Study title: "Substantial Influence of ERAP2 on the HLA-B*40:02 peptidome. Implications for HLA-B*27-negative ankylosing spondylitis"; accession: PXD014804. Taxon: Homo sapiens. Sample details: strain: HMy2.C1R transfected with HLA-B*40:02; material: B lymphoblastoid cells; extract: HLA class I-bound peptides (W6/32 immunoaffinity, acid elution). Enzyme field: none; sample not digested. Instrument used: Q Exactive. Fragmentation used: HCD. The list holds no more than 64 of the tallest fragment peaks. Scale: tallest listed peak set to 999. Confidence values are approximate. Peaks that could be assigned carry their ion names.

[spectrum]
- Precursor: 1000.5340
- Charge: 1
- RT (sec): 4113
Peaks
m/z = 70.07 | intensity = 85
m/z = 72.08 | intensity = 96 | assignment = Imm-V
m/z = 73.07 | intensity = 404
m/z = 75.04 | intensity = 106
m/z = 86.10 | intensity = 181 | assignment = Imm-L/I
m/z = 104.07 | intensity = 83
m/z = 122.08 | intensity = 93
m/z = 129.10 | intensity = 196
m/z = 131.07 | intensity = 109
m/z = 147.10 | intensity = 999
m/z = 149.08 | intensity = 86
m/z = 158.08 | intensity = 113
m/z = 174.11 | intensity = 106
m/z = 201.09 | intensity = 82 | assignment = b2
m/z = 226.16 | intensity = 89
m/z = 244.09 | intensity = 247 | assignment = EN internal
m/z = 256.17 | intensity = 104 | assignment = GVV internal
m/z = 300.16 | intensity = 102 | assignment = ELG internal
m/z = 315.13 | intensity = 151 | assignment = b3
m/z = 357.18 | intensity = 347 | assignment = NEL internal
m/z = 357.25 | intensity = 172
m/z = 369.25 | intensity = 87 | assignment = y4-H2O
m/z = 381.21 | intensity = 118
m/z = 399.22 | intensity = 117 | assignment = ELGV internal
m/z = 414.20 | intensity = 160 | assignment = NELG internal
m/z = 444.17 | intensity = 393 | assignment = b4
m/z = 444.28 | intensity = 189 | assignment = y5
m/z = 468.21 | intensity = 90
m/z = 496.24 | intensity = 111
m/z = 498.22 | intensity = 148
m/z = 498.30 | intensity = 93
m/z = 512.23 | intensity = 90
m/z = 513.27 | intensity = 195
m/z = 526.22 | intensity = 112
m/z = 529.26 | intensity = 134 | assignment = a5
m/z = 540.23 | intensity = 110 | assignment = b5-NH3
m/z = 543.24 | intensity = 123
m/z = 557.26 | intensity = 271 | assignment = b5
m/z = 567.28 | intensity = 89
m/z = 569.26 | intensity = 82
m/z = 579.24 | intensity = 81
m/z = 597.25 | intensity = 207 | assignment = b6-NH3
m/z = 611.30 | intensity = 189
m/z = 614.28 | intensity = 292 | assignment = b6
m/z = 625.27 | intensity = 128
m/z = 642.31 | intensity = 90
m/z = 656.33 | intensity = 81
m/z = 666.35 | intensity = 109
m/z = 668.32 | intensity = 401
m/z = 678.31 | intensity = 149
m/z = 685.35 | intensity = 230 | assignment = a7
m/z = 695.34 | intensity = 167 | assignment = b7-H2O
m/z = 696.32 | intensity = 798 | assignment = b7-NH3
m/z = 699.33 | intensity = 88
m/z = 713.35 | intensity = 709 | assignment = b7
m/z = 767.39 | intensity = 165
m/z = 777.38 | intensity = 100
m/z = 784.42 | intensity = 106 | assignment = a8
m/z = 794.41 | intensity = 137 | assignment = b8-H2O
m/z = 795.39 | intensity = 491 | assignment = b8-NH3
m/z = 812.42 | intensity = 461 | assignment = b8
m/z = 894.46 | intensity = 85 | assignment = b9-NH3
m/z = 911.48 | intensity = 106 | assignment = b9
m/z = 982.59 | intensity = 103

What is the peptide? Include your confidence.
AENELGVVVA (prob. 99%)

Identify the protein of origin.
Exosome complex component CSL4 (EXOSC1, Q9Y3B2), residues 147 to 156.

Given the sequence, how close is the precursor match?
The expected m/z is 1000.5310, making the error +3.0 ppm.

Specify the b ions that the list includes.
b2, b3, b4, b5, b6, b7, b8 and b9.

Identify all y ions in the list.
y5.